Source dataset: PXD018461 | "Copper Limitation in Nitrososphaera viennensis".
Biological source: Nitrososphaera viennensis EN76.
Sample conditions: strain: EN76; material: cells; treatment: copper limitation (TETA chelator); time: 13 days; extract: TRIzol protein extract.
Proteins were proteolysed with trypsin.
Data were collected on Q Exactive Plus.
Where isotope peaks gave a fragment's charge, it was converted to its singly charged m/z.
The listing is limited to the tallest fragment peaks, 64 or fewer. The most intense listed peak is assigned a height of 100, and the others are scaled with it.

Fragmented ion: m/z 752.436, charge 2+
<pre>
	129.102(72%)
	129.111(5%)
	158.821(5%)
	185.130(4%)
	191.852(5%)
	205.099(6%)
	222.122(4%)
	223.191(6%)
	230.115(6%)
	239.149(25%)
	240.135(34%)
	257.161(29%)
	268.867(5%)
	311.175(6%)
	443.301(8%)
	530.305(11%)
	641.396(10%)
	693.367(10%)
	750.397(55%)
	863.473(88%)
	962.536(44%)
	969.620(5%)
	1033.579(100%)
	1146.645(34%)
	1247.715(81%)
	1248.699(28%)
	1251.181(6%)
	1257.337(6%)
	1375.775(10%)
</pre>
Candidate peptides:
1. KQTIAVIGYGIQGR, 99%
Calculated mass: 1502.8569 Da
Share of listed intensity explained: 76%
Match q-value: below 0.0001
Protein: Ketol-acid reductoisomerase (NADP(+)) (ilvC, A0A060HPS6)
Organism: Nitrososphaera viennensis
Observed mass: 1502.857 Da
Order not fixed by the main ion series: G10-R14
Peaks accounted for: 1033.579: y10, 863.473: y8, 1247.715: y12, 750.397: y7, 962.536: y9, 1146.645: y11, 240.135: b2-NH3, 257.161: b2, 239.149: b2-H2O, 530.305: y5, 693.367: y6, 641.396: b6, 1375.775: y13, 230.115: QT internal, 185.130: IA internal